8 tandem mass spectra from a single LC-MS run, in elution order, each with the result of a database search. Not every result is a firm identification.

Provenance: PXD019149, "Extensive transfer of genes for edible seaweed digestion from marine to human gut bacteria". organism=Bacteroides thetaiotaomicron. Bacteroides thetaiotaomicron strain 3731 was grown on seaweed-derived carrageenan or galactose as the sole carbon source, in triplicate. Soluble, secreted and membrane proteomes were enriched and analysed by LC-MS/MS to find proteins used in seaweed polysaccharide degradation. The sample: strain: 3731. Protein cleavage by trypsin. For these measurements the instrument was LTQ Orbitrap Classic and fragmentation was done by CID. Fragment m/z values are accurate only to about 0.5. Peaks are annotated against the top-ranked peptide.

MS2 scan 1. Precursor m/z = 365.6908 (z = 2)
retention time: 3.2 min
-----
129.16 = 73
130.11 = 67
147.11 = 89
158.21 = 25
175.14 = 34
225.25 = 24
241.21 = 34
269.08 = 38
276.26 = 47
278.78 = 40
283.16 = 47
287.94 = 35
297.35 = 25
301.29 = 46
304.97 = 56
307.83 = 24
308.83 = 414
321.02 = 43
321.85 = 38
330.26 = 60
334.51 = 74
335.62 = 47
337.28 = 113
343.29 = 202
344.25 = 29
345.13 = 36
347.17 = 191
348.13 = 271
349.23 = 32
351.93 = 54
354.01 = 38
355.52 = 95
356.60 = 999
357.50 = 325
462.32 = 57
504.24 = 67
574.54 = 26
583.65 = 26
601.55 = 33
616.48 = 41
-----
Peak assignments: none
Possible identities: no peptide assigned

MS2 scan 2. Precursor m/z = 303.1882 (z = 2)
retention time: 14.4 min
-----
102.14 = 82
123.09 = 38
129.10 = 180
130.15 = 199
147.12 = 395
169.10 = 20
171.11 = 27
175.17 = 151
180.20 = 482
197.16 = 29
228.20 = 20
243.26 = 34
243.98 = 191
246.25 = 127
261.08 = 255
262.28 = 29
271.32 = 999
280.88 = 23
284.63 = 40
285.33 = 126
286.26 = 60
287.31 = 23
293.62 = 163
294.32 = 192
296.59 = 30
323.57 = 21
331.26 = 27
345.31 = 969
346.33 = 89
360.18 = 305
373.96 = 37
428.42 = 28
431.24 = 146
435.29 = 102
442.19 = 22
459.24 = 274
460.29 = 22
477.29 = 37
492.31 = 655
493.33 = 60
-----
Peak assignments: none
Possible identities: unidentified

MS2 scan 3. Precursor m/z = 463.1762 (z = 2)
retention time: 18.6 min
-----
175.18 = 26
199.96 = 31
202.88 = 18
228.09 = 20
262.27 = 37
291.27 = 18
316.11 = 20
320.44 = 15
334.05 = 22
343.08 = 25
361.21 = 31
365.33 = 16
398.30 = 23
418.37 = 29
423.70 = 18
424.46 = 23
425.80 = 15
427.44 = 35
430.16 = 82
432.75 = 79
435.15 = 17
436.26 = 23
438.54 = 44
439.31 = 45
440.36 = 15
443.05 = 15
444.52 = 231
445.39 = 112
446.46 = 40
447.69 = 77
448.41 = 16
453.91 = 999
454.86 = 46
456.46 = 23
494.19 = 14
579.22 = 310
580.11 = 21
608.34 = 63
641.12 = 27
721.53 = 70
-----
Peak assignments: none
Possible identities: not identified

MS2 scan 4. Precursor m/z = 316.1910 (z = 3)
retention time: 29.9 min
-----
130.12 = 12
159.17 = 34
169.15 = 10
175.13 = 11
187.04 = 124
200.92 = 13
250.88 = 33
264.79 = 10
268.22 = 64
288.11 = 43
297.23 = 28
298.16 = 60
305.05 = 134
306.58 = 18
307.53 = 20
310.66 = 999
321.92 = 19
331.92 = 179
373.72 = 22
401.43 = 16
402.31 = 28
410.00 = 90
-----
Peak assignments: none
Possible identities: unknown

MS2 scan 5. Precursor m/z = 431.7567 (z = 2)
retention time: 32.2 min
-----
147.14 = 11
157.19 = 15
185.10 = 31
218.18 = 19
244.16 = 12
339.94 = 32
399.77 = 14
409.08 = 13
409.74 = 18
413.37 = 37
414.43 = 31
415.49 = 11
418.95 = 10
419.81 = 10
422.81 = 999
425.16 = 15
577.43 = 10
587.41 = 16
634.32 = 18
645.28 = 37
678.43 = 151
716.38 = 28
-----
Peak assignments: 147.14 y1+ +K, 218.18 y2+ +A, 678.43 y6+, 339.94 y6++, 185.10 b2+ +AL, 645.28 b6+, 716.38 b7+ +A, 413.37 y4-NH3+, 422.81 prec-H2O++
Possible identities:
#1 ALTM[+15.9949]LVAK - 70%

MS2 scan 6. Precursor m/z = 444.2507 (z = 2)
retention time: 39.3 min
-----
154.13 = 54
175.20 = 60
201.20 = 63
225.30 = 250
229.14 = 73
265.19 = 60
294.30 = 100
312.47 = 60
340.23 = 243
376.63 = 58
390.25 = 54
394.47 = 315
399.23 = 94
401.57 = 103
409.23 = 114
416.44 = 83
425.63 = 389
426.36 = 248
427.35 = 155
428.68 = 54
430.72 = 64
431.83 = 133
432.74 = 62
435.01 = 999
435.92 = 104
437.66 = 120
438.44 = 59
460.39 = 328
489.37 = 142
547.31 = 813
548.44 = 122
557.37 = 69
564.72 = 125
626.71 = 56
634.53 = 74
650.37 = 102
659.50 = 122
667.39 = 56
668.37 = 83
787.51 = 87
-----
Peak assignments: none
Possible identities: no peptide assigned

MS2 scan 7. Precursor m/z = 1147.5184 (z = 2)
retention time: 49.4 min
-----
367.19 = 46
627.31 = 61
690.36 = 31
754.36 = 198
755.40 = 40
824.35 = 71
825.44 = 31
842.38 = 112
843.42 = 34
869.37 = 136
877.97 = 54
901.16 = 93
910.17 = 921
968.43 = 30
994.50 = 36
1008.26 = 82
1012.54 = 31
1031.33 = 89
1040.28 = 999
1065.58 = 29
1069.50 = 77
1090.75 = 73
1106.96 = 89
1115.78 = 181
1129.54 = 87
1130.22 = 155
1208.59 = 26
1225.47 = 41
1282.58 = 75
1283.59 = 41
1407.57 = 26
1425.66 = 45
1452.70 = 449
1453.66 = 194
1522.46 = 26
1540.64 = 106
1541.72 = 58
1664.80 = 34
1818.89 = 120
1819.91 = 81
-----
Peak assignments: none
Possible identities: unassigned

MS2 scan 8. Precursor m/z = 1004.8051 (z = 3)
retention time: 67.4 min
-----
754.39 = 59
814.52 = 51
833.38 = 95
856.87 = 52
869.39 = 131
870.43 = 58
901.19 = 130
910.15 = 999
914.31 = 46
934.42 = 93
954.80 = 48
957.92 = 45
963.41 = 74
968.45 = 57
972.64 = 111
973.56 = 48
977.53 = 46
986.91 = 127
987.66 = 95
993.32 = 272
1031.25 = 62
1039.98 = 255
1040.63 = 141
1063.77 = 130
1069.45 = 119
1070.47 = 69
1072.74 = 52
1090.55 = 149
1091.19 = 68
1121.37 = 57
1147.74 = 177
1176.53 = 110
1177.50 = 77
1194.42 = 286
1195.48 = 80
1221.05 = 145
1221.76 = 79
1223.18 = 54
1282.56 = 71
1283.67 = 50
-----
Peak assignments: none
Possible identities: unidentified